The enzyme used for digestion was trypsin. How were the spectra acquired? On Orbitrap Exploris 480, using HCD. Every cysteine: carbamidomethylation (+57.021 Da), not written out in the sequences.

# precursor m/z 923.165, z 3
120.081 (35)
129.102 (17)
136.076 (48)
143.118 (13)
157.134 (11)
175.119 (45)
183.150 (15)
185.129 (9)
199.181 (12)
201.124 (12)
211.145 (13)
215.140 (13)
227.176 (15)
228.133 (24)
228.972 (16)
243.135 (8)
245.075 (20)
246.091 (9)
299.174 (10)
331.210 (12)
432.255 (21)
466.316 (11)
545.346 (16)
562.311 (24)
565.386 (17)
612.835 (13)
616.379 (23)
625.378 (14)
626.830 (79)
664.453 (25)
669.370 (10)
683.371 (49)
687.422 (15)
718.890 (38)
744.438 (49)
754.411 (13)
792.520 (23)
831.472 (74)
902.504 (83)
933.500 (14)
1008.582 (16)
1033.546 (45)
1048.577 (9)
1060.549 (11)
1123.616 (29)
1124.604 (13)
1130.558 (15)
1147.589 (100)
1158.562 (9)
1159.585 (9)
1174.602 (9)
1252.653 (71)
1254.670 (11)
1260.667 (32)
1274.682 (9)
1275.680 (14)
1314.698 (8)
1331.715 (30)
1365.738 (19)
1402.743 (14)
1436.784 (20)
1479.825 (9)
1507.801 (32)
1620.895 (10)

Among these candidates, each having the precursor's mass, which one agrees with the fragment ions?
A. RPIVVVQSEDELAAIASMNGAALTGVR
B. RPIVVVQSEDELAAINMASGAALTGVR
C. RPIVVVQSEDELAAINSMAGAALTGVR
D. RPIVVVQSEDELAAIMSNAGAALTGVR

Chosen: B (RPIVVVQSEDELAAINMASGAALTGVR). How many b and y ions does each candidate match? 27 for A, 31 for B, 28 for C and 27 for D.

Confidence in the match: very strong
Peak labels: {"157.134": "internal-LA-CO", "175.119": "y1", "183.150": "internal-PI-CO", "185.129": "internal-LA", "211.145": "internal-PI", "215.140": "internal-LT", "228.133": "internal-VQ", "243.135": "internal-EL", "245.075": "internal-ED", "246.091": "internal-NM", "299.174": "internal-AIN", "331.210": "y3", "432.255": "y4", "466.316": "b4", "545.346": "y5", "562.311": "b10++", "565.386": "b5", "616.379": "y6", "626.830": "b11++", "664.453": "b6", "683.371": "b12++", "687.422": "y7", "718.890": "b13++", "744.438": "y8", "754.411": "b14++", "792.520": "b7", "831.472": "y9", "902.504": "y10", "933.500": "b17++", "1008.582": "b9", "1033.546": "y11", "1123.616": "b10", "1130.558": "y12-NH3", "1147.589": "y12", "1252.653": "b11", "1260.667": "y13", "1314.698": "y14-NH3", "1331.715": "y14", "1365.738": "b12", "1402.743": "y15", "1436.784": "b13", "1479.825": "a14", "1507.801": "b14", "1620.895": "b15"}